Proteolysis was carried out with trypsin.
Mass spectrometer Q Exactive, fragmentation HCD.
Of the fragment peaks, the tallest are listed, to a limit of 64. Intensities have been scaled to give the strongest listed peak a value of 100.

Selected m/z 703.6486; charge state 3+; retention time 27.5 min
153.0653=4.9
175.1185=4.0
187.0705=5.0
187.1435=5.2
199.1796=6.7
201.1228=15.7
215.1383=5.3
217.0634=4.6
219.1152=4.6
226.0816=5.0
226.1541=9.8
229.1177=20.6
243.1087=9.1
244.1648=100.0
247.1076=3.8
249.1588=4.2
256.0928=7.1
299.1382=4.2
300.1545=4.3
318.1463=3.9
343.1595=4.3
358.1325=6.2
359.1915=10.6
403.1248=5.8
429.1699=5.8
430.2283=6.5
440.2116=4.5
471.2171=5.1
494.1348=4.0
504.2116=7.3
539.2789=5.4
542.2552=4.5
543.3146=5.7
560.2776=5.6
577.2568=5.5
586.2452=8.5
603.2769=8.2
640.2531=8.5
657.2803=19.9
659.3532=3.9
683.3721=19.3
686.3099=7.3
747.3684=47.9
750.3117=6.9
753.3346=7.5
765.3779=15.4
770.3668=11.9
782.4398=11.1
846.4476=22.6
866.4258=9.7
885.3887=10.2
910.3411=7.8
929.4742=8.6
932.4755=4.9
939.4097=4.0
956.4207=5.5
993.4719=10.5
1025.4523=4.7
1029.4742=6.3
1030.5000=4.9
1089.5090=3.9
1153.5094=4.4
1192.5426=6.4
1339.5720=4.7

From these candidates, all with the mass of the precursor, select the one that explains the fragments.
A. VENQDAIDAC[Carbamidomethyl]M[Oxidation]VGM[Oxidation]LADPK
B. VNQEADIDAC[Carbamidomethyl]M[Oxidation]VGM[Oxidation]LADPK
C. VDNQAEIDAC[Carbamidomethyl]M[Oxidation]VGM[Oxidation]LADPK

A, peptide VENQDAIDAC[Carbamidomethyl]M[Oxidation]VGM[Oxidation]LADPK. Matched fragment ions of the b and y series: 18 for A, 16 for B and 14 for C.

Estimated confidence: 0.99
Annotated peaks: 187.0705 -> internal DA; 201.1228 -> a2; 226.1541 -> y2-H2O; 229.1177 -> b2; 243.1087 -> internal NQ; 244.1648 -> y2; 300.1545 -> internal DAI; 318.1463 -> internal GM[Oxidation]L; 343.1595 -> b3; 358.1325 -> internal NQD; 359.1915 -> y3; 429.1699 -> internal NQDA; 430.2283 -> y4; 471.2171 -> b4; 494.1348 -> internal DAC[Carbamidomethyl]M[Oxidation]; 543.3146 -> y5; 577.2568 -> y10++; 586.2452 -> b5; 640.2531 -> b6-NH3; 657.2803 -> b6; 683.3721 -> y7-CH4SO; 747.3684 -> y7; 753.3346 -> b7-NH3; 770.3668 -> b7; 782.4398 -> y8-CH4SO; 846.4476 -> y8; 885.3887 -> b8; 929.4742 -> y9-CH4SO; 939.4097 -> b9-NH3; 956.4207 -> b9; 993.4719 -> y9; 1089.5090 -> y10-CH4SO; 1153.5094 -> y10; 1339.5720 -> y12